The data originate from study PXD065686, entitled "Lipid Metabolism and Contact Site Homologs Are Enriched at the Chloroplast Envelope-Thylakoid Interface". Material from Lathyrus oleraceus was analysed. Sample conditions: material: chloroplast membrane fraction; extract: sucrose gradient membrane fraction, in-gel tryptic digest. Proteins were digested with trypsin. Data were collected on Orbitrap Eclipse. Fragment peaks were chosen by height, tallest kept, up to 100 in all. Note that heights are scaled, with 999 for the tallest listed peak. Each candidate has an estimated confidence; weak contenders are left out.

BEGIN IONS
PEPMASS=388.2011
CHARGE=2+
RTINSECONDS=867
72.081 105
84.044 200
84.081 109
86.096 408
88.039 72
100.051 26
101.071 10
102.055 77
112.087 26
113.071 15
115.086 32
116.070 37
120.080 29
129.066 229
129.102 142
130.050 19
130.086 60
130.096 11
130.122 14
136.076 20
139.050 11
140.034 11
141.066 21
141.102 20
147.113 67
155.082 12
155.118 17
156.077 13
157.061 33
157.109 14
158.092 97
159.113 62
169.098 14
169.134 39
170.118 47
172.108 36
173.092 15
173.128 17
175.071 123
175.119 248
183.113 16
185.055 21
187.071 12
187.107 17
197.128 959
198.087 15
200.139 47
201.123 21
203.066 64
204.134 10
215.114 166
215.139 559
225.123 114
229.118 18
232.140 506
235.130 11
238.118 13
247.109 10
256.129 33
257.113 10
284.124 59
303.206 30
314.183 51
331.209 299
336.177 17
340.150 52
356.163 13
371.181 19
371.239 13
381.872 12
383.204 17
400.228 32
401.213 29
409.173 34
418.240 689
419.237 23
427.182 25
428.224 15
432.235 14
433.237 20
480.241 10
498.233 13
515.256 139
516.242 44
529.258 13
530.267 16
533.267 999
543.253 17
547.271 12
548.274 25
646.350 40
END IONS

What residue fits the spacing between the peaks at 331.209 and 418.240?
Gap: 87.031 | Match: serine (S) | Residue mass: 87.032

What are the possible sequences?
{"EIN[+0.9840]SVGR": "99%"}

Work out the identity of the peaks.
533.267: y5, 418.240: y4, 215.139: a2, 232.140: y2, 86.096: L/I immonium, 331.209: y3, 175.119: y1, 84.044: E-H2O immonium, 215.114: y2-NH3, 515.256: y5-H2O, 175.071: internal N[+0.9840]S-CO, 225.123: b2-H2O, 72.081: V immonium, 158.092: y1-NH3, 102.055: a1, 203.066: internal N[+0.9840]S, 159.113: internal SV-CO, 340.150: b3-H2O, 314.183: y3-NH3, 516.242: y5-NH3, 646.350: y6, 400.228: y4-H2O, 401.213: y4-NH3, 112.087: R-NH3 immonium, 427.182: b4-H2O, 201.123: internal IN[+0.9840]-CO, 185.055: internal N[+0.9840]S-H2O, 229.118: internal IN[+0.9840], 187.107: internal SV, 169.098: internal SV-H2O, 157.109: y1-H2O

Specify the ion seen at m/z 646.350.
The signal at m/z 646.350 corresponds to y6, namely the last 6 residues (INSVGR), charge 1+.

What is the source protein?
Protein FATTY ACID EXPORT 3, chloroplastic (KIW84_033921, A0A9D4XY60, Pisum sativum), residues 262 to 268 (not unique: other genes encoding it, 1).

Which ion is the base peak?
Assignment for m/z 533.267: y5, i.e. the last 5 residues (NSVGR), charge 1+.

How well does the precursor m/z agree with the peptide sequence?
The theoretical m/z is 388.2009, which gives an error of +0.6 ppm.